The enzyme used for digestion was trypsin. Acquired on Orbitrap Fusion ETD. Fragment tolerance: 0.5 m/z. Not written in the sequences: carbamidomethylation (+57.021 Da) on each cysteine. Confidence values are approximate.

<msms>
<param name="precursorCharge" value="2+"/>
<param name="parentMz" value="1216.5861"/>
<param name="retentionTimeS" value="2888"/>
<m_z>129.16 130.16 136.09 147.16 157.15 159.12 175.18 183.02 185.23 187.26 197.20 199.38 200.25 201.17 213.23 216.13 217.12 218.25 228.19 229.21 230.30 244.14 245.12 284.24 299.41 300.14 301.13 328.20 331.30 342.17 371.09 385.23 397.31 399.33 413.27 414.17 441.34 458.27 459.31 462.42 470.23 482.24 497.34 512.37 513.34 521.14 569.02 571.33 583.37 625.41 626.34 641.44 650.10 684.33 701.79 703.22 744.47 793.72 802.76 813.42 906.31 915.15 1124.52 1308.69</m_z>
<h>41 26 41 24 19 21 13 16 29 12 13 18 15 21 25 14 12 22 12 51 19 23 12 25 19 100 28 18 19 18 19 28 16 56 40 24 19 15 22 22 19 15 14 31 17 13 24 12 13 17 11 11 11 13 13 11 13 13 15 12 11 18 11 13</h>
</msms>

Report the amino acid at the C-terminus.
Lysine, symbol K.

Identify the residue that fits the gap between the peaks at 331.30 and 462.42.
The residue mass of methionine (M) is 131.04, which matches the gap of 131.12.

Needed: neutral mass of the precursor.
Take the m/z, subtract 1.00728, multiply what remains by 2, and you get 2431.158 Da.

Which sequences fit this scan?
IDAIVISTQHDDFDEEAAMLAK
Est. probability: 99%

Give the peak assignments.
300.14 [b3], 229.21 [b2], 129.16 [y1-H2O], 413.27 [b4], 512.37 [b5], 385.23 [a4], 147.16 [y1], 462.42 [y4], 218.25 [y2], 201.17 [a2 or y2-NH3], 331.30 [y3], 915.15 [b16(2+)], 625.41 [b6], 1308.69 [b12], 813.42 [b8], 1124.52 [y10]

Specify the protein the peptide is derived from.
S-adenosylmethionine synthase (metK, A0A444W366, Flavobacterium anhuiense), residues 182 to 203.